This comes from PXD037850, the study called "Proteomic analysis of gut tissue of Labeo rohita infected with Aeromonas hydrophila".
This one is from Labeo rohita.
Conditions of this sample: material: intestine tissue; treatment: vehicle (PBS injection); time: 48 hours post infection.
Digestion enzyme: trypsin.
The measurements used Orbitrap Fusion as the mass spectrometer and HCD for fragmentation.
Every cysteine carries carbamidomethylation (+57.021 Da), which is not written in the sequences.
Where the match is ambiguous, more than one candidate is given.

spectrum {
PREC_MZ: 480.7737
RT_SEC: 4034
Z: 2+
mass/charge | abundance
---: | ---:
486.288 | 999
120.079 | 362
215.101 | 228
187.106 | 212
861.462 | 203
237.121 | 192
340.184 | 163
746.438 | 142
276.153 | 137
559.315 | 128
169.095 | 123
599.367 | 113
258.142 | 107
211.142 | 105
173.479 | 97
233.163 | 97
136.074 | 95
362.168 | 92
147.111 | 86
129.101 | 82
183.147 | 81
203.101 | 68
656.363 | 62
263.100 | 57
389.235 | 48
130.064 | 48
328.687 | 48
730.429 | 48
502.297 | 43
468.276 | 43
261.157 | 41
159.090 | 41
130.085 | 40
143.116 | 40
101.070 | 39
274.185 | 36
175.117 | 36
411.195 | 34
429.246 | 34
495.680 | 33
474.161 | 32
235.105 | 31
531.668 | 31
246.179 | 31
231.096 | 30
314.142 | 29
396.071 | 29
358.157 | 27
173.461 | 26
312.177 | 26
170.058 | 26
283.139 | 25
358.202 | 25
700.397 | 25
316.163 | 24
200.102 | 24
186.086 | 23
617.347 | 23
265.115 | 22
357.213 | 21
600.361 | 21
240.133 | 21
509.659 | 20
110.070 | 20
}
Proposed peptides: {"VDFIPLEK": "99%"}
Modified residues: none
Elemental formula: C46H73N9O13
Monoisotopic mass: 959.5328 Da
Error: +0.1 ppm
Intensity explained: 66%
Backbone bonds with an ion: 7 of 7
Order not fixed by the main ion series: none
Matched peaks: imm(F) = 120.079, y_1-H2O = 129.101, y_1-NH3 = 130.085, y_1 = 147.111, int IP-CO = 183.147, a_2 = 187.106, int IP = 211.142, b_2 = 215.101, int FI-CO = 233.163, int DF-CO = 235.105, y_2-H2O = 258.142, int FI = 261.157, int DF = 263.100, y_2 = 276.153, int PLE = 340.184, b_3 = 362.168, y_3 = 389.235, y_4-H2O = 468.276, y_4 = 486.288, y_5 = 599.367, y_6 = 746.438, y_7 = 861.462